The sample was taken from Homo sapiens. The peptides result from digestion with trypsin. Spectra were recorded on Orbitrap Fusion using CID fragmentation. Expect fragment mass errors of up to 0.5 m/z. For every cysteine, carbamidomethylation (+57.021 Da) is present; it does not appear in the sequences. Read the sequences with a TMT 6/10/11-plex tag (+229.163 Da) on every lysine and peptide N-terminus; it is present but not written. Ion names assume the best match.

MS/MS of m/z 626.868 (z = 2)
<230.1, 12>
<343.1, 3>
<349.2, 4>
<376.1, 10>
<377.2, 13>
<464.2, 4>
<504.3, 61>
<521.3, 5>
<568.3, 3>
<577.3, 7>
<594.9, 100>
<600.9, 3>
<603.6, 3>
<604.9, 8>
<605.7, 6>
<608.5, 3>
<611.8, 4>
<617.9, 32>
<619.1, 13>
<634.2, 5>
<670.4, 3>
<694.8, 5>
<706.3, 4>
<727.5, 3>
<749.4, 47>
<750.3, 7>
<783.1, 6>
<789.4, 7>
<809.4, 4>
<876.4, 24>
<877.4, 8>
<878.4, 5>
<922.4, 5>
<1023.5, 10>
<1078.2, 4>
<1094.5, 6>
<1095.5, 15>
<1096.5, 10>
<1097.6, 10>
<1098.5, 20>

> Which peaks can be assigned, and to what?
y1: 376.1
y3: 504.3
y6: 789.4
y7: 876.4
b1: 377.2
b2: 464.2
b3: 521.3
b4: 634.2
b5: 749.4
b7: 877.4
a1: 349.2
parent-H2O++: 617.9
b5 iso1: 750.3
b7 iso1: 878.4

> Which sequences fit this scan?
FSGLDGAK
Probability correct: 0.99

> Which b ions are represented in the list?
b1, b2, b3, b4, b5 and b7.

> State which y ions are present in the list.
y1, y3, y6 and y7.

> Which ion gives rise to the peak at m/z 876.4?
The peak at m/z 876.4 belongs to y7, i.e. the last 7 residues (SGLDGAK), charge 1+.